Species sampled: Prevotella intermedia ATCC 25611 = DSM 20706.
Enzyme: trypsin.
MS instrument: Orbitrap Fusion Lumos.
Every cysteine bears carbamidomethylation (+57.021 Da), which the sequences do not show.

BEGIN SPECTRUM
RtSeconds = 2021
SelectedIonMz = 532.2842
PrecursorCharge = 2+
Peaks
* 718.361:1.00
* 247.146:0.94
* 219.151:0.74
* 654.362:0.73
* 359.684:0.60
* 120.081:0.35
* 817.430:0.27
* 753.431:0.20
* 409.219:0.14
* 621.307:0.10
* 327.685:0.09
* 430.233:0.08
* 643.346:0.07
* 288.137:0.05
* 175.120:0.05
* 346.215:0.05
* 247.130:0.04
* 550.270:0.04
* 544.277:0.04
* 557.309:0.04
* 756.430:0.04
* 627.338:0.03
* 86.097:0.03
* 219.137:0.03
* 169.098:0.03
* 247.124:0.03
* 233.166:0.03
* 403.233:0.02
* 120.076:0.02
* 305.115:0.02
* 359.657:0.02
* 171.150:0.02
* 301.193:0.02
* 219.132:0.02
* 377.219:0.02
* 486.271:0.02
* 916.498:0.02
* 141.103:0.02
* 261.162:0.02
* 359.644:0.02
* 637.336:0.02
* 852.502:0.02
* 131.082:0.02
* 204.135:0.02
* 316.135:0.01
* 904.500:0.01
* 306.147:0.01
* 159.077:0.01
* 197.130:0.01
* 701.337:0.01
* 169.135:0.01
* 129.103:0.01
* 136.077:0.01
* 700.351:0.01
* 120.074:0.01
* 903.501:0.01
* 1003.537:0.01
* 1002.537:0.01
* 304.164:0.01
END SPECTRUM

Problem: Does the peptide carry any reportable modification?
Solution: Yes; oxidation on M6.

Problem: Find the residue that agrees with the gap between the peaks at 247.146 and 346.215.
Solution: gap=99.069; residue=valine (V); residue mass=99.068

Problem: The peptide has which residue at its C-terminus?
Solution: Arginine, written R.

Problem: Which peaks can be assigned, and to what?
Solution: imm F = 120.08, int(PA-CO) = 141.10, int(PA) = 169.10, int(VP-CO) = 169.14, y1 = 175.12, int(VP) = 197.13, a2 = 219.15, b2 = 247.15, y2 = 304.16, int(PAM[Oxidation]) = 316.14, y6-CH4SO 2+ = 327.69, b3 = 346.22, y6 2+ = 359.68, y7-CH4SO 2+ = 377.22, y3 = 403.23, y7 2+ = 409.22, y4-CH4SO = 486.27, y4 = 550.27, y5-CH4SO = 557.31, y5 = 621.31, y6-CH4SO = 654.36, y6-H2O = 700.35, y6-NH3 = 701.34, y6 = 718.36, y7-CH4SO = 753.43, y7 = 817.43, y8-CH4SO = 852.50, y8 = 916.50

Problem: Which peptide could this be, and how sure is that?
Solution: {"FVVPAM[Oxidation]VER": "secure, 99%"}

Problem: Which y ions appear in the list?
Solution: y1, y2, y3, y4, y5, y6, y7 and y8.

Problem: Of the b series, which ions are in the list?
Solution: b2 and b3.

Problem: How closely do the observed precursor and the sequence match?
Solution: m/z (calc) = 532.2839; error = +0.6 ppm.